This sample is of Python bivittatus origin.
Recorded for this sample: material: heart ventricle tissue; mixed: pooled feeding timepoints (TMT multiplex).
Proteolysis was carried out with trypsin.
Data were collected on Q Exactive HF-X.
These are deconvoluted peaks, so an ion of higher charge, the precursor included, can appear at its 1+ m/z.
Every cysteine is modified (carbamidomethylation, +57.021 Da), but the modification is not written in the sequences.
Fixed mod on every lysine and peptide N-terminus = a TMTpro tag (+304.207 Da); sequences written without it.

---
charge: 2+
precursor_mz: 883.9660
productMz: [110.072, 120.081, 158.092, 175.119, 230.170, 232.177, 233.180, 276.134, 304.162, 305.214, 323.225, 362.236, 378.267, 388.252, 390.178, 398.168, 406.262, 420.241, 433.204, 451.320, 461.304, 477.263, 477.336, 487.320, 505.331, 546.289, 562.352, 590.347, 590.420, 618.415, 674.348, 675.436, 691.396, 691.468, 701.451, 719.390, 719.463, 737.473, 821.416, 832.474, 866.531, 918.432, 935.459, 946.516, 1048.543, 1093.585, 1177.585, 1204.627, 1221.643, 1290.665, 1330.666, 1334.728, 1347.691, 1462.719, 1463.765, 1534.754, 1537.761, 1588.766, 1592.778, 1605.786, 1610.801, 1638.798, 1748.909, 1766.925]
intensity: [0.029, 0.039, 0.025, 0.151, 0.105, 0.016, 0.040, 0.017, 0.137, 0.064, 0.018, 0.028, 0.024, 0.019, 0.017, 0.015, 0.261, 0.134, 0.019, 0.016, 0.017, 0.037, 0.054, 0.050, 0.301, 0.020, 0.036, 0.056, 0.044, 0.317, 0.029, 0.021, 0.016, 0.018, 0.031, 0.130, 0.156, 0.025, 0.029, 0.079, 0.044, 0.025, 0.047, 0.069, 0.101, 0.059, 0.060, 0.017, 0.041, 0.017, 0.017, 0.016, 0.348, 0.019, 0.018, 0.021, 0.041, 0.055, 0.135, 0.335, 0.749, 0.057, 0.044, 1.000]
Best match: DGIEINFQIEER
Probability: 99%
Next best: none
PTMs: only the fixed ones
Molecular formula: C71[13C]7H124N18[15N]2O26
Error: +0.2 ppm
Matched intensity: 48%
Bonds covered: 11 of 11
From protein: Titin (TTN, A0A9F5I8Y1)
Species: Python bivittatus
Precursor neutral mass: 1765.917 Da
Order not shown by the fragments: none
Interpreted peaks: 175.119: y1, 304.162: y2, 433.204: y3, 546.289: y4, 674.348: y5, 821.416: y6, 935.459: y7, 1048.543: y8, 1177.585: y9, 1290.665: y10, 1347.691: y11, 420.241: b1, 477.263: b2, 590.347: b3, 719.390: b4, 832.474: b5, 946.516: b6, 1093.585: b7, 1221.643: b8, 1334.728: b9, 1463.765: b10, 158.092: y1-NH3, 918.432: y7-NH3, 1330.666: y11-NH3, 1204.627: b8-NH3, 562.352: a3, 691.396: a4, 1766.925: precursor, 390.178: int NFQ, 120.081: Imm-F, 305.214: whole tag